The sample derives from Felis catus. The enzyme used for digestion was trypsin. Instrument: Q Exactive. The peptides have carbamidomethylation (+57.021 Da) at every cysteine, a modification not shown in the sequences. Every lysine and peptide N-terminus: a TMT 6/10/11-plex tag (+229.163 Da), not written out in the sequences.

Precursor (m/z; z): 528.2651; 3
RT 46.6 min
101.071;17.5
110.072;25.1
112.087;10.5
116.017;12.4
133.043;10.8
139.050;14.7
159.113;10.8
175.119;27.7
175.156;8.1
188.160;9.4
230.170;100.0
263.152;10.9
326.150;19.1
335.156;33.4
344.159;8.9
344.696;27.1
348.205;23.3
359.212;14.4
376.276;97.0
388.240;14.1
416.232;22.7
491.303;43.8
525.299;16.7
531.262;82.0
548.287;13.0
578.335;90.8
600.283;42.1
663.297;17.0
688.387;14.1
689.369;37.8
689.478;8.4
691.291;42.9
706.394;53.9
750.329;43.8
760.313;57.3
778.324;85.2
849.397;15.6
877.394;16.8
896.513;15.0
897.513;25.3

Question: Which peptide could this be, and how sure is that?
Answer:
- EGDCSVQSDK	high

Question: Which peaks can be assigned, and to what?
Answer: whole tag (230.170), y1+ (376.276), y3+ (578.335), b5+ (778.324), b3+ (531.262), b5-H2O+ (760.313), y4+ (706.394), a5+ (750.329), y2+ (491.303), b4+ (691.291), y4-NH3+ (689.369), y4-H2O++ (344.696), b2+ (416.232), imm Q (101.071), a4+ (663.297), b6+ (877.394), a6+ (849.397), b1+ (359.212), a2+ (388.240), y4-H2O+ (688.387), imm C(cam) (133.043)